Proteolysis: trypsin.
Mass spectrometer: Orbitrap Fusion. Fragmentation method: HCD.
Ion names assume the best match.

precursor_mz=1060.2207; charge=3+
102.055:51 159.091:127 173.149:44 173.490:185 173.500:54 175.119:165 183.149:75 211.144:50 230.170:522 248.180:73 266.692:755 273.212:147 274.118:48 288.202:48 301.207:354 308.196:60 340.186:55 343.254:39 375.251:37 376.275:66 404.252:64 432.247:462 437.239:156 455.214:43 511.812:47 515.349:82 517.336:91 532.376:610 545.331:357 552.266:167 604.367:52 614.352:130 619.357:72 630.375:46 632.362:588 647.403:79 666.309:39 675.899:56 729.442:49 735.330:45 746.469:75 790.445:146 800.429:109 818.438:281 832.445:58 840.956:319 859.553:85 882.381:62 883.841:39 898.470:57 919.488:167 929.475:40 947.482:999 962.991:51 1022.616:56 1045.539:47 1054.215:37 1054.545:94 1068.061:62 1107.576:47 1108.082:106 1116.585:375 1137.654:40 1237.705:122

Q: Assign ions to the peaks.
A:
y1: 175.119
y2: 532.376
y2^2: 266.692
y3: 647.403
y4: 746.469
y5: 859.553
y6: 1022.616
y6^2: 511.812
y8: 1237.705
y8^2: 619.357
y9^2: 675.899
y13^2: 840.956
y14^2: 898.470
y15^2: 962.991
y17^2: 1068.061
y18^2: 1116.585
b1: 301.207
b2: 432.247
b3: 545.331
b4: 632.362
b5: 818.438
b6: 947.482
y2-NH3: 515.349
y3-NH3: 630.375
y4-NH3: 729.442
y13-NH3^2: 832.445
y18-H2O^2: 1107.576
y18-NH3^2: 1108.082
b4-H2O: 614.352
b5-H2O: 800.429
b6-H2O: 929.475
a1: 273.212
a2: 404.252
a3: 517.336
a4: 604.367
a5: 790.445
a6: 919.488
precursor-H2O^3: 1054.215
precursor-NH3^3: 1054.545
internal-PL-CO: 183.149
internal-PL: 211.144
internal-SW: 274.118
internal-PPL: 308.196
internal-PLE: 340.186
internal-EPPL: 437.239
internal-PLED: 455.214
internal-PPLED: 552.266
imm. E: 102.055
imm. W: 159.091
cleaved tag: 230.170

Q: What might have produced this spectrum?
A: [TMT6plex]-AMLSWEPPLEDGGSEITNYIVDK[TMT6plex]R
Match confidence: 0.99